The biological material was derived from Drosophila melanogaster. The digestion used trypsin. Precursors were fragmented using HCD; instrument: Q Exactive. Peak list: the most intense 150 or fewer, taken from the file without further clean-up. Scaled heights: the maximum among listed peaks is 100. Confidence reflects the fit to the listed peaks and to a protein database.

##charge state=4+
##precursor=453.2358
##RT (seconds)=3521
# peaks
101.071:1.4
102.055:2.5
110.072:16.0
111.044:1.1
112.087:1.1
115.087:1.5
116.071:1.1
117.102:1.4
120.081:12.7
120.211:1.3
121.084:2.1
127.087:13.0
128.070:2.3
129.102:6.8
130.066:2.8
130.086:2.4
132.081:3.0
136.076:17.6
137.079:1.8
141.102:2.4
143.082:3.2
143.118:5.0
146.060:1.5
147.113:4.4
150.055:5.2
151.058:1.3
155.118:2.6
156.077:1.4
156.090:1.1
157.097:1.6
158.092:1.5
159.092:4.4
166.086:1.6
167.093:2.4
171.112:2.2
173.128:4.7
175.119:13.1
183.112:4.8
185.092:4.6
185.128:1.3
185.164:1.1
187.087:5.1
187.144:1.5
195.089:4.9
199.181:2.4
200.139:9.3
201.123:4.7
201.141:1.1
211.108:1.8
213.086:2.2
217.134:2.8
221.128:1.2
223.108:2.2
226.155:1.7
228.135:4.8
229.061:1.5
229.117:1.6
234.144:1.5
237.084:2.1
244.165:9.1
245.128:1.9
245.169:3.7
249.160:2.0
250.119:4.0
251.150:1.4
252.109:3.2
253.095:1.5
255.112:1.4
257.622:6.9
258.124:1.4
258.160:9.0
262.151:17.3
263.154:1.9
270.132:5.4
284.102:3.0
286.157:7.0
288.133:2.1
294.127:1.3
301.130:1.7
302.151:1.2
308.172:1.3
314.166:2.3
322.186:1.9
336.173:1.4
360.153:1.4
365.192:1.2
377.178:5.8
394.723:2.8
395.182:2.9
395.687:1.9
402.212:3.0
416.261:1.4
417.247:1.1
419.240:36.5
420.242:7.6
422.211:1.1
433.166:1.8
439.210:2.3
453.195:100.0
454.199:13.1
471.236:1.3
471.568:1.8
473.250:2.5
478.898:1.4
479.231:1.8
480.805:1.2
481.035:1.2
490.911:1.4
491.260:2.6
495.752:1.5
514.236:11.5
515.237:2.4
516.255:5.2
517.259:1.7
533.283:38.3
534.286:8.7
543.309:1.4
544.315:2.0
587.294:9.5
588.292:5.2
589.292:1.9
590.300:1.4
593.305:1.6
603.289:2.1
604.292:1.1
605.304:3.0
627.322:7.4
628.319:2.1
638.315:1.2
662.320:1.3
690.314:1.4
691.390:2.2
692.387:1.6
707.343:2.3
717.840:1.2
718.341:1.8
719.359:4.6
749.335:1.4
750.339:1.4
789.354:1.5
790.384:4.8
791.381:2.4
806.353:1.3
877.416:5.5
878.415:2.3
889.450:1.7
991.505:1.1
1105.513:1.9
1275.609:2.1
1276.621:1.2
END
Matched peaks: Imm-H at 110.072; Imm-R-NH3 at 112.087; Imm-Y at 136.076; Imm-Y isotope at 137.079; y1-NH3 at 158.092; y1 at 175.119; a2 at 200.139; a2 isotope at 201.141; b2-NH3 at 211.108; b2 at 228.135; y2-NH3 at 245.128; GHG internal at 252.109; y4^2+ at 257.622; y4^2+ isotope at 258.124; y2 at 262.151; y2 isotope at 263.154; IGH internal at 308.172; y5^2+ at 314.166; y3-NH3 at 360.153; IGHG internal at 365.192; y3 at 377.178; y7^2+ at 439.210; y12^3+ at 471.568; y8^2+ at 495.752; y4 at 514.236; y4 isotope at 515.237; y5 at 627.322; y11^2+ at 638.315; y6 at 790.384; y6 isotope at 791.381; y7 at 877.416; y7 isotope at 878.415
Best hit: INIGHGIDLSYLHDSR [very high, 99%]
PTMs: none; Elemental formula: C79H124N24O25; Monoisotopic mass: 1808.9169 Da; Share of listed intensity explained: 24%; Cleavages seen: 11 of 15; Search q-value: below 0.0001; Protein match: Uncharacterized protein DmX (Rbcn-3A, Q24593)